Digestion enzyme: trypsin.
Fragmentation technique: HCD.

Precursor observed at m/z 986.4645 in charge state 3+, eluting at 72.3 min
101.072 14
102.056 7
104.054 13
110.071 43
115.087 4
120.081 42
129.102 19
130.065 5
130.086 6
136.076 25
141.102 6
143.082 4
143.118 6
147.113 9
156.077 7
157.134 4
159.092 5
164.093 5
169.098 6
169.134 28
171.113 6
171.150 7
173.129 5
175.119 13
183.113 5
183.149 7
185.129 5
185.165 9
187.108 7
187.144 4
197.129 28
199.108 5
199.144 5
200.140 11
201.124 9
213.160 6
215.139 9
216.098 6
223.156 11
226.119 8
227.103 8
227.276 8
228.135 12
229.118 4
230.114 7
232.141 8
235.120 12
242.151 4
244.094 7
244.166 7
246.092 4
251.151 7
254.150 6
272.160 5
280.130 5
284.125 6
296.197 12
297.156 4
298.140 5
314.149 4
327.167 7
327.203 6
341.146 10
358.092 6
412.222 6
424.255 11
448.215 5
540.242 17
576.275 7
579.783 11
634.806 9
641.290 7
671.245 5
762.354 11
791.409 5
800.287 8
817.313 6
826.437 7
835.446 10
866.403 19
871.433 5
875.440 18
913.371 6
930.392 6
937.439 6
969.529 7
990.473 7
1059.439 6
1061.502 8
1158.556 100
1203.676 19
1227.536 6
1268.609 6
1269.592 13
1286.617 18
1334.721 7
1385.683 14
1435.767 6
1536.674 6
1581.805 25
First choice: EEMNNAGAIEVSMPVVQPADLWQESGR, confident
Chemical formula: C125H197N35O44S2
Mass error: +0.7 ppm
Intensity explained: 41%
Cleavages seen: 15 of 26
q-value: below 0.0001
Precursor neutral mass: 2956.372 Da
Order not fixed by the main ion series: E1-A8, V11-M13, P14-V15, E24-S25
Peak identities:
101.072 Q immonium
102.056 a1
104.054 M immonium
159.092 W immonium
175.119 y1
216.098 y4-NH3²⁺
232.141 y2
242.151 GAI internal
280.130 y5-NH3²⁺
284.125 PAD internal
296.197 PVV internal
297.156 QPA internal
314.149 NAGA internal
327.203 VVQ internal
424.255 PVVQ internal
448.215 y4
576.275 y5
579.783 y10²⁺
634.806 y11-H2O²⁺
671.245 b6-H2O
762.354 y6
791.409 y14²⁺
800.287 b8-NH3
817.313 b8
875.440 y7
913.371 b9-NH3
930.392 b9
990.473 y8
1059.439 b10
1061.502 y9
1158.556 y10
1227.536 b12-H2O
1268.609 y11-H2O
1269.592 y11-NH3
1286.617 y11
1385.683 y12
1581.805 y14